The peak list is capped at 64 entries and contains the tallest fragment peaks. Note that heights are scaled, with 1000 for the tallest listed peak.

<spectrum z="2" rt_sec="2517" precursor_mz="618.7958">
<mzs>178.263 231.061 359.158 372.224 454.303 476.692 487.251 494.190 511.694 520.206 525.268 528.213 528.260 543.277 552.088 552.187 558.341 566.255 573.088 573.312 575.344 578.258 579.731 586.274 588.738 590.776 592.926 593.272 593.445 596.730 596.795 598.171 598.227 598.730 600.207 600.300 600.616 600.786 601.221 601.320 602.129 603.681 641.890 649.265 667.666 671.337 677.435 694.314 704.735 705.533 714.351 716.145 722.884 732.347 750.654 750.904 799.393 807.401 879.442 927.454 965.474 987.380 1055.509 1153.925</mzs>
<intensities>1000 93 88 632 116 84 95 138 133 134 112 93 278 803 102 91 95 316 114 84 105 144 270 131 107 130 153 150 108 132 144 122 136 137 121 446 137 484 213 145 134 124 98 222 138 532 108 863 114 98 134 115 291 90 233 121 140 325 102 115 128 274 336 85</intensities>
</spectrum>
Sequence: AEASALQQQQY [99%]
Calculated monoisotopic mass: 1235.5782 Da; Precursor error: -1.0 ppm; Matched intensity: 29%; Bond coverage: 8 of 10; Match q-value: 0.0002; Protein: Leukocyte receptor cluster member 8 (LENG8, Q96PV6); Organism: Homo sapiens; Measured neutral mass: 1235.577 Da; Residues whose order the peaks leave open: A1-A3
Fragment matches:
* 359.158 = b4
* 525.268 = b6-H2O
* 543.277 = b6
* 566.255 = y4
* 671.337 = b7
* 694.314 = y5
* 799.393 = b8
* 807.401 = y6
* 927.454 = b9
* 965.474 = y8
* 1055.509 = b10

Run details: The analysed material came from Homo sapiens. Experimental condition: material: brain tumor tissue; clinical group: medulloblastoma; extract: HLA class I immunoprecipitation (W6/32). These peptides were analyzed without prior protease digestion. For these measurements the instrument was Orbitrap Fusion Lumos and fragmentation was done by CID.